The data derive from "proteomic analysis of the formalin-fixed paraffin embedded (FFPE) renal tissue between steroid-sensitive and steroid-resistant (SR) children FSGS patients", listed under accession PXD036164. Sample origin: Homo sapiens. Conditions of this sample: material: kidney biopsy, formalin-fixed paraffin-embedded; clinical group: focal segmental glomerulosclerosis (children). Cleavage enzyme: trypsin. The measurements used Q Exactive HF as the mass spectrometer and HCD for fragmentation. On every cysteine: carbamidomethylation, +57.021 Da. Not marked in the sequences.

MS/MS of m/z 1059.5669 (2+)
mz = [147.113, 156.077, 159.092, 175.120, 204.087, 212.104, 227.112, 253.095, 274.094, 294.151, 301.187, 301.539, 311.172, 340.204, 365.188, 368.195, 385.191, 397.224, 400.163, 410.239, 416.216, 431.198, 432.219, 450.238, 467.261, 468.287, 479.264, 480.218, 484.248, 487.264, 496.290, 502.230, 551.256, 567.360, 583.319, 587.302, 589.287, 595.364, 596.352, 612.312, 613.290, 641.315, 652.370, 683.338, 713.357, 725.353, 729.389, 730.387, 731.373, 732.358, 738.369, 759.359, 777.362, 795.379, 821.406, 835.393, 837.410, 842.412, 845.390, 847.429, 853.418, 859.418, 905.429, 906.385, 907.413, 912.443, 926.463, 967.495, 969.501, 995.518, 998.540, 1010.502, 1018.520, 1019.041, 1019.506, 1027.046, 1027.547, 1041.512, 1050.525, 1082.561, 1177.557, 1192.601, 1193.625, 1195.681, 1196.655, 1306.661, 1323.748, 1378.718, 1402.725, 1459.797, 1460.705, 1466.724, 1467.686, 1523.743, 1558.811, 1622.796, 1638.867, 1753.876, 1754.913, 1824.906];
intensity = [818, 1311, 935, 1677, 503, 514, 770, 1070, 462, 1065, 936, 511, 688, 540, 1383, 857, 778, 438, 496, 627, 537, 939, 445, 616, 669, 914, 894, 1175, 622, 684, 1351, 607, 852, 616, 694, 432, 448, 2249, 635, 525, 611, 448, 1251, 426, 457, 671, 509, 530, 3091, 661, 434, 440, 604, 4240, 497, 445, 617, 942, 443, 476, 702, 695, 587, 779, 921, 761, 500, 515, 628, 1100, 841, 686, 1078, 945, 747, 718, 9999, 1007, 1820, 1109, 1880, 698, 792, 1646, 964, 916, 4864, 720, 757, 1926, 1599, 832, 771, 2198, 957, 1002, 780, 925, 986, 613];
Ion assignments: y1 147.11 | y2 294.15 | y3 365.19 | y4 480.22 | y5 551.26 | y7 795.38 | y13 1466.72 | y14 1523.74 | y15 1622.80 | y19^2 995.52 | b4 397.22 | b5 496.29 | b6 595.36 | b7 652.37 | b10 969.50 | b12 1195.68 | b13 1323.75 | y3-CH4SO 301.19 | y4-CH4SO 416.22 | y7-CH4SO 731.37 | y7-H2O 777.36 | y8-H2O 905.43 | y8-NH3 906.39 | y9-H2O 1018.52 | y9-NH3 1019.51 | y13-NH3^2 725.35 | b5-NH3 479.26 | a6 567.36 | int PNV 311.17 | int GPNV 368.20 | int PNVV 410.24 | int PFAD 431.20 | int PNVVG 467.26 | int PFADA 502.23
Call: KGPNVVGPYGLLQPFADAM[Oxidation]K
Est. probability: 0.99
Alternatives: none found
PTMs: oxidation on M19
Monoisotopic mass: 2117.0979 Da
Source protein: NADH-ubiquinone oxidoreductase chain 1 (MT-ND1, P03886)
Protein's organism: Homo sapiens
Order not shown by the fragments: G2-N4, P8-G10, P14-F15